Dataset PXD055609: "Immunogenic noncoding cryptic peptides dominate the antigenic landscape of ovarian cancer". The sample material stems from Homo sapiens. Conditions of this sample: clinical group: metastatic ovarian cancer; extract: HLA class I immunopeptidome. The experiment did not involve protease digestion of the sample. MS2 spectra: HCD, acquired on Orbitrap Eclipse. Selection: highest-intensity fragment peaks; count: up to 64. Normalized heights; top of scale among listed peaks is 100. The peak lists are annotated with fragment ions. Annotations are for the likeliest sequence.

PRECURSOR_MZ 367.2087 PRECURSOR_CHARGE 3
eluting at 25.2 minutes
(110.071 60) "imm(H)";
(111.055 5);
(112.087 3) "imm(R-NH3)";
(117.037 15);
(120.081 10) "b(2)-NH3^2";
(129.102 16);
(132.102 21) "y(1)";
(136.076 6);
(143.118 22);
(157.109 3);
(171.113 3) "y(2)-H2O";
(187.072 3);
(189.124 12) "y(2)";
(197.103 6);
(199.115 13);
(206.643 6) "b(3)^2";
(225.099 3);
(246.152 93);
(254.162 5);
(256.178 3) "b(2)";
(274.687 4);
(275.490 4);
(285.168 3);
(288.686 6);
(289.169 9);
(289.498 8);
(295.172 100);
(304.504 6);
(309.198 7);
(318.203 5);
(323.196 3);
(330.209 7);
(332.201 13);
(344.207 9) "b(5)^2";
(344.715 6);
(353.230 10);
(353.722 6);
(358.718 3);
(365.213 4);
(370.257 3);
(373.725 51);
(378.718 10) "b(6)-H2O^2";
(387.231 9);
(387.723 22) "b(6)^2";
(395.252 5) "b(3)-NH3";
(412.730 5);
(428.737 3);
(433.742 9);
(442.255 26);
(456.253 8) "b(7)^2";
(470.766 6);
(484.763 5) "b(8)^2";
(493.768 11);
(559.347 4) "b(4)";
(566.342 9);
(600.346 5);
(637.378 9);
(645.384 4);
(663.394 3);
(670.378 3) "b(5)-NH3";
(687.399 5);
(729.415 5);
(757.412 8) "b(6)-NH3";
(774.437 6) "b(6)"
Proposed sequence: RVRFQSHGL
Match probability: 99%
Theoretical neutral mass: 1098.6047 Da; Bond coverage: 7 of 8; Protein's organism: Homo sapiens; Measured neutral mass: 1098.604 Da